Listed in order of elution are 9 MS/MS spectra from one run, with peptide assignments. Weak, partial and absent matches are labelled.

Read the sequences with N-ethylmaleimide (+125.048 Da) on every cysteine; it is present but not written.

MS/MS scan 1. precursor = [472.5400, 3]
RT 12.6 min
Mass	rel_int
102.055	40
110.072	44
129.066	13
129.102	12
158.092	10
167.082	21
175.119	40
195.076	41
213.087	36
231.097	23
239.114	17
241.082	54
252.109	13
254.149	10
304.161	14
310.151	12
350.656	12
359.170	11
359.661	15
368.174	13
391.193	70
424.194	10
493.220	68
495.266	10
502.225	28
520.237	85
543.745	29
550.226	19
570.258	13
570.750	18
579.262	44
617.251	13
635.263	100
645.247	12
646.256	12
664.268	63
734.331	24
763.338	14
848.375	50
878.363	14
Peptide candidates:
1) EEATHNVDESER, very strong, 99%
Marked peaks:
102.055: a1
110.072: imm(H)
158.092: y1-NH3
175.119: y1
231.097: a2
239.114: TH internal
241.082: b2-H2O
252.109: y4-NH3^2
304.161: y2
310.151: ATH internal
391.193: y3
424.194: ATHN internal
493.220: y8^2
502.225: y4-H2O
520.237: y4
543.745: y9^2
550.226: b5-H2O
570.258: y10-H2O^2
570.750: y10-NH3^2
579.262: y10^2
617.251: y5-H2O
635.263: y5
664.268: b6-H2O
734.331: y6
763.338: b7-H2O
848.375: y7
878.363: b8-H2O

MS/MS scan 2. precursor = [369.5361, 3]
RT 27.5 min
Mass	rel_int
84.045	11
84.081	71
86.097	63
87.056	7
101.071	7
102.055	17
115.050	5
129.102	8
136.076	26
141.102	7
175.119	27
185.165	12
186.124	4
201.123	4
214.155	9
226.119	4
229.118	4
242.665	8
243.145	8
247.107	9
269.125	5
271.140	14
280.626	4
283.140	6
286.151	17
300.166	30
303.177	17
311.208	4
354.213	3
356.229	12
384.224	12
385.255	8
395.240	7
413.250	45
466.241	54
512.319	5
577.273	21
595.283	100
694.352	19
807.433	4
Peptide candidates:
1) GK[GG]LVEYQR, very strong, 99%
Marked peaks:
84.045: imm(E-H2O)
86.097: imm(L/I)
101.071: imm(Q)
102.055: imm(E)
136.076: imm(Y)
175.119: y1
201.123: VE-CO internal
229.118: VE internal
283.140: b2-NH3
286.151: y2-NH3
300.166: b2
303.177: y2
356.229: K[GG]L internal
385.255: a3
395.240: b3-H2O
413.250: b3
466.241: y3
512.319: b4
577.273: y4-H2O
595.283: y4
694.352: y5
807.433: y6

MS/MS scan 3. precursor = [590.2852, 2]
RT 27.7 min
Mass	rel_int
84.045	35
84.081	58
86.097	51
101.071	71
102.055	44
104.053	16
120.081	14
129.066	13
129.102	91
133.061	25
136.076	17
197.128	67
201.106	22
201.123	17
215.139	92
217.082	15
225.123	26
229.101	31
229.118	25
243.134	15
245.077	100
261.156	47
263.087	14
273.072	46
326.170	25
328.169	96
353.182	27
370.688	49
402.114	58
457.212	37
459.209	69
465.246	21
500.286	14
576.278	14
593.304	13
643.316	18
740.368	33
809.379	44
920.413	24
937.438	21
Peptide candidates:
1) EIQSEQGFKN, very strong, 99%
Marked peaks:
84.045: imm(E-H2O)
84.081: imm(K-NH3)
86.097: imm(L/I)
101.071: imm(Q)
102.055: a1
120.081: imm(F)
133.061: y1
215.139: a2
225.123: b2-H2O
243.134: b2
261.156: y2
353.182: b3-H2O
465.246: y4
576.278: y5-NH3
593.304: y5
809.379: y7
920.413: y8-NH3
937.438: y8

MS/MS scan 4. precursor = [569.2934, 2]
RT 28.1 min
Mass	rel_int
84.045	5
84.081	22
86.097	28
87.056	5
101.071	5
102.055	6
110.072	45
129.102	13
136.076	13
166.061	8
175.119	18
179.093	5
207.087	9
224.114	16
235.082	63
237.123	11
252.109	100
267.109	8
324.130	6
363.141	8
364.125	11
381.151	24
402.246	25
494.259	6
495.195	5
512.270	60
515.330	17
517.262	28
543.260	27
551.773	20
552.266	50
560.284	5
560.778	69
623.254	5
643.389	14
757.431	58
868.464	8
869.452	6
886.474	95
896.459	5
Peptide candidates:
1) NHENQLGGLR, very strong, 99%
Marked peaks:
84.045: imm(E-H2O)
86.097: imm(L/I)
87.056: a1
101.071: imm(Q)
102.055: imm(E)
110.072: imm(H)
175.119: y1
224.114: a2
235.082: b2-NH3
252.109: b2
267.109: HE internal
363.141: b3-H2O
364.125: b3-NH3
381.151: b3
402.246: y4
495.195: b4
512.270: y9^2
515.330: y5
560.284: prec-H2O^2
560.778: prec-NH3^2
623.254: b5
643.389: y6
757.431: y7
868.464: y8-H2O
869.452: y8-NH3
886.474: y8

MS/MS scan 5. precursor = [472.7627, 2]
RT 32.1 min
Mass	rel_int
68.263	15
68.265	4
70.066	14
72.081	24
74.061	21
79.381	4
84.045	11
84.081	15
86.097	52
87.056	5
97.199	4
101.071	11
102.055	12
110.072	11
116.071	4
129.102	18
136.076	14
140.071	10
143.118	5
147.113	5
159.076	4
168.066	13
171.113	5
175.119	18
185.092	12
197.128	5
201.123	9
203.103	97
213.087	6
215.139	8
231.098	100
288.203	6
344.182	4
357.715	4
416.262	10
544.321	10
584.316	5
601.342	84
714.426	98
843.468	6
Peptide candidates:
1) TELGQQIR, very strong, 99%
Marked peaks:
74.061: a1
84.045: imm(E-H2O)
86.097: imm(L/I)
101.071: imm(Q)
102.055: imm(E)
143.118: LG-CO internal
171.113: LG internal
175.119: y1
203.103: a2
213.087: b2-H2O
231.098: b2
288.203: y2
344.182: b3
357.715: y6^2
416.262: y3
544.321: y4
584.316: y5-NH3
601.342: y5
714.426: y6
843.468: y7

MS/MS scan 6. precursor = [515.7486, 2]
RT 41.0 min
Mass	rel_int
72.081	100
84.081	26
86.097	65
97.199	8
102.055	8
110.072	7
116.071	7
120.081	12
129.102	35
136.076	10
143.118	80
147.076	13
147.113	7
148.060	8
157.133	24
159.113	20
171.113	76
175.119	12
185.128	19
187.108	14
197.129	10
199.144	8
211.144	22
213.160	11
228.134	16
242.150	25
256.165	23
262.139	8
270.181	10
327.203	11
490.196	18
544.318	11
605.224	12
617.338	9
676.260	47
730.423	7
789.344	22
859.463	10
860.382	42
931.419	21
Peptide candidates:
1) VAAIADCDK, very strong, 99%
Marked peaks:
72.081: imm(V)
84.081: imm(K-NH3)
86.097: imm(L/I)
129.102: y1-H2O
143.118: a2
147.113: y1
157.133: AI-CO internal
171.113: b2
185.128: AI internal
242.150: b3
256.165: AAI internal
262.139: y2
327.203: AAIA internal
490.196: y3
605.224: y4
676.260: y5
789.344: y6
860.382: y7
931.419: y8

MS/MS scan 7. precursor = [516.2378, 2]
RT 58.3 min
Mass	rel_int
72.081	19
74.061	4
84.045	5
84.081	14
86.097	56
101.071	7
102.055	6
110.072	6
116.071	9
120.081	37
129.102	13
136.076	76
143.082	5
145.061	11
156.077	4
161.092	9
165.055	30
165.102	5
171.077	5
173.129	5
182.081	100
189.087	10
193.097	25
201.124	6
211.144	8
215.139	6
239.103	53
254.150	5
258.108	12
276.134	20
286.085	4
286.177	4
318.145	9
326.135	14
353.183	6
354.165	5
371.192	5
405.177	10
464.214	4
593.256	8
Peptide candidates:
1) STFQELSGY, very strong, 99%
Marked peaks:
74.061: imm(T)
84.045: imm(E-H2O)
86.097: imm(L/I)
101.071: imm(Q)
102.055: imm(E)
120.081: imm(F)
136.076: imm(Y)
145.061: SG internal
161.092: a2
171.077: b2-H2O
173.129: LS-CO internal
182.081: y1
189.087: b2
201.124: LS internal
239.103: y2
258.108: QE internal
276.134: FQ internal
318.145: b3-H2O
326.135: y3
353.183: QEL-H2O internal
371.192: QEL internal
405.177: FQE internal
464.214: b4
593.256: b5

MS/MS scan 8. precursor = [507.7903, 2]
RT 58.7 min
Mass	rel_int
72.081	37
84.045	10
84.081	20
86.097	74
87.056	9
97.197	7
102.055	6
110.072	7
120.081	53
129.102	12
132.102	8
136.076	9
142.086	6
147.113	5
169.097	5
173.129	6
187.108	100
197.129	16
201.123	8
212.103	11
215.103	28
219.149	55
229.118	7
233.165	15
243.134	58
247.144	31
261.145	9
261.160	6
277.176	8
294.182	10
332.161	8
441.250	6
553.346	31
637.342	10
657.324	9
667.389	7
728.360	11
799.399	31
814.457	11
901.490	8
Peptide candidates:
1) ISFNPIAPR, moderate, 75%
Marked peaks:
86.097: imm(L/I)
87.056: imm(N)
120.081: imm(F)
173.129: a2
201.123: b2
277.176: y5^2
553.346: y5
667.389: y6
814.457: y7
901.490: y8

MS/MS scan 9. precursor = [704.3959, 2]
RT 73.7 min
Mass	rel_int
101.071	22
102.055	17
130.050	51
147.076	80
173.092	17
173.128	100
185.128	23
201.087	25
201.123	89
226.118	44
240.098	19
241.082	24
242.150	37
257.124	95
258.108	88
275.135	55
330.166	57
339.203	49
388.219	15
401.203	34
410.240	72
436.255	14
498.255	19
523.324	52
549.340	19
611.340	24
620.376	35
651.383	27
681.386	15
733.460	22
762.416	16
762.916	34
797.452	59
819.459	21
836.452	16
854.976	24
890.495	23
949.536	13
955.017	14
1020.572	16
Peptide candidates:
1) TVEAPLPQLAIQQ, very strong, 99%
Marked peaks:
101.071: imm(Q)
102.055: imm(E)
130.050: y1-NH3
147.076: y1
173.092: EA-CO internal
173.128: a2
185.128: LA internal
201.087: EA internal
201.123: b2
226.118: PQ internal
242.150: QL internal
257.124: y2-H2O
258.108: y2-NH3
275.135: y2
330.166: b3
339.203: LPQ internal
388.219: y3
401.203: b4
410.240: PQLA internal
436.255: PLPQ internal
498.255: b5
523.324: PQLAI internal
549.340: PLPQL internal
611.340: b6
620.376: PLPQLA internal
651.383: PQLAIQ internal
797.452: y7
836.452: b8
949.536: b9
1020.572: b10

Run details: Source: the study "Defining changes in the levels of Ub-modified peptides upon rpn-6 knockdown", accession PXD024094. Organism of origin: Caenorhabditis elegans. Study of how proteasome loss changes ubiquitinated peptides in young adult Caenorhabditis elegans. Day-5 adult worms were fed control vector RNAi or rpn-6 RNAi, and diGly-modified peptides were enriched and quantified label-free. Worms lysed in urea, trypsin digested, diGly (K-ε-GG) antibody enrichment of Ub-peptides, C18 StageTip cleanup, label-free LC-MS/MS on Q Exactive Plus. Experimental condition: material: whole worms; genotype: wild type; time: day 5 of adulthood; extract: diGly (K-ε-GG) peptide enrichment; treatment: vector RNAi (control). The digesting enzyme was trypsin. Fragmentation was carried out by HCD.